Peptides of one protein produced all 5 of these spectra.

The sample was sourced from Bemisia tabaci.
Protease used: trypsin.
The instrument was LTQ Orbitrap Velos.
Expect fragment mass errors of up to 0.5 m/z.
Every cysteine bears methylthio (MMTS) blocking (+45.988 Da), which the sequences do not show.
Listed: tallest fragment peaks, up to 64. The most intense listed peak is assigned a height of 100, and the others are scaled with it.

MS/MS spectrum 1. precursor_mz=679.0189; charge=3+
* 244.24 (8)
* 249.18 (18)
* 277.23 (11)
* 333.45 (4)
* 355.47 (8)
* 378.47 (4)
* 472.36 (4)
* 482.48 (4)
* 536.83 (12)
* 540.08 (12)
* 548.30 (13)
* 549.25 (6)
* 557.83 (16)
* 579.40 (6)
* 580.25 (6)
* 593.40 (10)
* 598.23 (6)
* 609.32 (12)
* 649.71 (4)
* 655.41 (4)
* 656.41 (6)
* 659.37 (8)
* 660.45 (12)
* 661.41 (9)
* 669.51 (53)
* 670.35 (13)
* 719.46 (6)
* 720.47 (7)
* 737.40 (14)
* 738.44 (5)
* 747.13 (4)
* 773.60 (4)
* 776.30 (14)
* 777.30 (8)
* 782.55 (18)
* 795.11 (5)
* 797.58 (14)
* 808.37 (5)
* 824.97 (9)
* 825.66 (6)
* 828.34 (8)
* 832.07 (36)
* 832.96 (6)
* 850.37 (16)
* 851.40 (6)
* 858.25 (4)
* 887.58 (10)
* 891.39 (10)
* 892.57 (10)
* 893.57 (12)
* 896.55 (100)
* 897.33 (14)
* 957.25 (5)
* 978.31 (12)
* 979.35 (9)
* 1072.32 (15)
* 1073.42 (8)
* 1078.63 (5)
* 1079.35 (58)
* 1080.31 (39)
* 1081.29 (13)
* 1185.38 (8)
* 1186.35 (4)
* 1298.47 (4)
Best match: RPGSTVTEEDIIQHVEPK
Probability: 99%
Fragment ions: y2 = 244.24, y4 = 472.36, b10++ = 536.83, y9++ = 540.08, b6-H2O = 580.25, b11++ = 593.40, b6 = 598.23, y5 = 609.32, b12++ = 649.71, y6 = 737.40, y6 isotope = 738.44, b14++ = 782.55, b8 = 828.34, b15++ = 832.07, y7 = 850.37, y7 isotope = 851.40, b16-H2O++ = 887.58, y16++ = 891.39, b16++ = 896.55, b9 = 957.25, b10 = 1072.32, b10 isotope = 1073.42, y9 = 1078.63, b11 = 1185.38, b11 isotope = 1186.35, b12 = 1298.47

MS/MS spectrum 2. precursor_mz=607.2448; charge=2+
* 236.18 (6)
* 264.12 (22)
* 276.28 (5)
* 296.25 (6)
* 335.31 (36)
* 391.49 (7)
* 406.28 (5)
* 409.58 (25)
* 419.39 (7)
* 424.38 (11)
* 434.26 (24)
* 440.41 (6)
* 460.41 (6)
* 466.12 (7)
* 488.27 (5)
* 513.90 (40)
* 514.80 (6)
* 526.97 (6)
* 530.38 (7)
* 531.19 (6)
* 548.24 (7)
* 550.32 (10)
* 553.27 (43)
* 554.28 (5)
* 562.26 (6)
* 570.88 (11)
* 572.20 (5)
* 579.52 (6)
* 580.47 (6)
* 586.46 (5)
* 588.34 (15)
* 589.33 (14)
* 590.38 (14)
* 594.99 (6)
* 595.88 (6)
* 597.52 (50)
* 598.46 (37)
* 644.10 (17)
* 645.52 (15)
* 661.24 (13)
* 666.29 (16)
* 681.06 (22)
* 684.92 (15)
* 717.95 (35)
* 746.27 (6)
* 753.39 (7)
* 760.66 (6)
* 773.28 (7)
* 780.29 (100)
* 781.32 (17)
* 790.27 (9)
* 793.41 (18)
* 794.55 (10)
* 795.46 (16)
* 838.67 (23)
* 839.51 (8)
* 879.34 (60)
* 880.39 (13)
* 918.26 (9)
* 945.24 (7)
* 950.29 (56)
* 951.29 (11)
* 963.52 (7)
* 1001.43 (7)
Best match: NCAVNLEQCK
Probability: 99%
Fragment ions: a2 = 236.18, b2 = 264.12, y2 = 296.25, b3 = 335.31, y3 = 424.38, b4 = 434.26, y7++ = 440.41, b5 = 548.24, y9++ = 550.32, y4 = 553.27, y4 isotope = 554.28, b6 = 661.24, y5 = 666.29, b7-NH3 = 773.28, y6 = 780.29, y6 isotope = 781.32, b7 = 790.27, y7 = 879.34, y7 isotope = 880.39, b8 = 918.26, y8 = 950.29, y8 isotope = 951.29

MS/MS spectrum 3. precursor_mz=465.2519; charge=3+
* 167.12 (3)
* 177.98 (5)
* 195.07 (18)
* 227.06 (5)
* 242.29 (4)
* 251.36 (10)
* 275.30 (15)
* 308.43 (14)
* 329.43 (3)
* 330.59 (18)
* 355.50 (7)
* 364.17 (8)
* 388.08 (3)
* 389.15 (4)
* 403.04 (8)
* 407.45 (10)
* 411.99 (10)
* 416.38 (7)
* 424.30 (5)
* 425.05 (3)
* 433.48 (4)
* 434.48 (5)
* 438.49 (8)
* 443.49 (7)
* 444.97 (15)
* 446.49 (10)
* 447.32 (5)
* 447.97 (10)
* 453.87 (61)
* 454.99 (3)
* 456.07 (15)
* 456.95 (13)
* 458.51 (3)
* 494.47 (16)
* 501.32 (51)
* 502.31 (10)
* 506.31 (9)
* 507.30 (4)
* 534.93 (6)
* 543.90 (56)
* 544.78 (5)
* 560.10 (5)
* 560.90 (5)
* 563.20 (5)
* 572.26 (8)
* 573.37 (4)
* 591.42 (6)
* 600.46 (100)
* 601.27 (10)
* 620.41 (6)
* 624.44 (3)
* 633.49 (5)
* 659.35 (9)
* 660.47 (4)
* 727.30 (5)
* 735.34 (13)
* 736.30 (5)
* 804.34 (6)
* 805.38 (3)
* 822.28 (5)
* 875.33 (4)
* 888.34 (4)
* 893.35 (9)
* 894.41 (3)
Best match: GHIVVGGDSAPEKK
Probability: 99%
Fragment ions: a2 = 167.12, b2 = 195.07, y4++ = 251.36, y2 = 275.30, b9++ = 411.99, y8++ = 416.38, y9++ = 444.97, y13+++ = 446.49, y10++ = 494.47, y4 = 501.32, y4 isotope = 502.31, b5 = 506.31, b5 isotope = 507.30, y11++ = 543.90, y5 = 572.26, y12++ = 600.46, b7 = 620.41, b13++ = 624.44, y6 = 659.35, y6 isotope = 660.47, b8 = 735.34, b8 isotope = 736.30, y9 = 888.34, b10 = 893.35, b10 isotope = 894.41

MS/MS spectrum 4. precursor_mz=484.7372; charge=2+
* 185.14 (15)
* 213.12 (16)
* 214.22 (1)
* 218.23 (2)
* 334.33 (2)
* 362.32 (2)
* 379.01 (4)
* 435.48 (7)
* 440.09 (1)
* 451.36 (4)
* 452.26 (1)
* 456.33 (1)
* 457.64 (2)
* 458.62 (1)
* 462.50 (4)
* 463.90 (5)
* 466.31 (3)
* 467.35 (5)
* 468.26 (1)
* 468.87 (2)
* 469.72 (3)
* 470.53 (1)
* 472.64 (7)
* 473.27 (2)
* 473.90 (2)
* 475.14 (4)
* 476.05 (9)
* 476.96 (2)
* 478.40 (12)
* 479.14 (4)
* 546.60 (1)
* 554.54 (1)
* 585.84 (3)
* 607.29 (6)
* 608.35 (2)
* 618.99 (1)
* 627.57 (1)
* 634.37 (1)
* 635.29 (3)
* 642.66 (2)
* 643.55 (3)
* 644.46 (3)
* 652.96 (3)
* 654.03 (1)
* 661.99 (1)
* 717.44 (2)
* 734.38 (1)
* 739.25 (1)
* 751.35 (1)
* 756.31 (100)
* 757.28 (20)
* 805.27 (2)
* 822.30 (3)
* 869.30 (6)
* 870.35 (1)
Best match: VLCQNFAK
Probability: 99%
Fragment ions: a2 = 185.14, b2 = 213.12, y4 = 479.14, y5 = 607.29, y5 isotope = 608.35, y6 = 756.31, y6 isotope = 757.28, b7-NH3 = 805.27, b7 = 822.30, y7 = 869.30, y7 isotope = 870.35

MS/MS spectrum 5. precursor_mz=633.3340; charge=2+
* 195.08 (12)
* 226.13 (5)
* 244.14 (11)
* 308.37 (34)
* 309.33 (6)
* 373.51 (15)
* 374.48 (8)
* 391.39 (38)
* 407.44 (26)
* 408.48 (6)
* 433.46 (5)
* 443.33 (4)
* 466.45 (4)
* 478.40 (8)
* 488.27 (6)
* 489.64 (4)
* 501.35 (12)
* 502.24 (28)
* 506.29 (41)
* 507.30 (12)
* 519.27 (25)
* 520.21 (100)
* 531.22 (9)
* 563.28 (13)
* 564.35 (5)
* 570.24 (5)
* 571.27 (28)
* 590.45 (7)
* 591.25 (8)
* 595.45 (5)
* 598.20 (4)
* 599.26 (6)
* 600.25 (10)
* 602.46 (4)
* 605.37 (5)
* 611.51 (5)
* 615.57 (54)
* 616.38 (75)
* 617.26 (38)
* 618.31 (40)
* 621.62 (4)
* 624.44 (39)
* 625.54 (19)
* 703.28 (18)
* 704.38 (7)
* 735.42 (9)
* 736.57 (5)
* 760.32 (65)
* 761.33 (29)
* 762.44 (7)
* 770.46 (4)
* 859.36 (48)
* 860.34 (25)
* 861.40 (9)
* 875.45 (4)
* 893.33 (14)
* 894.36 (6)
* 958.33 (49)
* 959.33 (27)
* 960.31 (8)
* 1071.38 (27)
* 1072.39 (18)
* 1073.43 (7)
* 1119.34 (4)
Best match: GHIVVGGDSAPEK
Probability: 90%
Fragment ions: b2 = 195.08, b3 = 308.37, b4 = 407.44, b4 isotope = 408.48, a5 = 478.40, b5-H2O = 488.27, b5 = 506.29, b5 isotope = 507.30, y5 = 531.22, b6 = 563.28, b6 isotope = 564.35, b7-H2O = 602.46, precursor-H2O++ = 624.44, y7 = 703.28, y7 isotope = 704.38, b8 = 735.42, b8 isotope = 736.57, y8 = 760.32, y8 isotope = 761.33, y9 = 859.36, y9 isotope = 860.34, b10-H2O = 875.45, b10 = 893.33, b10 isotope = 894.36, y10 = 958.33, y10 isotope = 959.33, y11 = 1071.38, y11 isotope = 1072.39, b12 = 1119.34

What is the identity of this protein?
Luciferin 4-monooxygenase (BEMITA_LOCUS5284, A0A9P0A814).

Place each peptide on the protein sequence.
VLCQNFAK (35-42), GHIVVGGDSAPEK (126-138), GHIVVGGDSAPEKK (126-139), NCAVNLEQCK (187-196), RPGSTVTEEDIIQHVEPK (470-487).

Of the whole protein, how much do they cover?
Sequence coverage: 50/526 residues, 10%.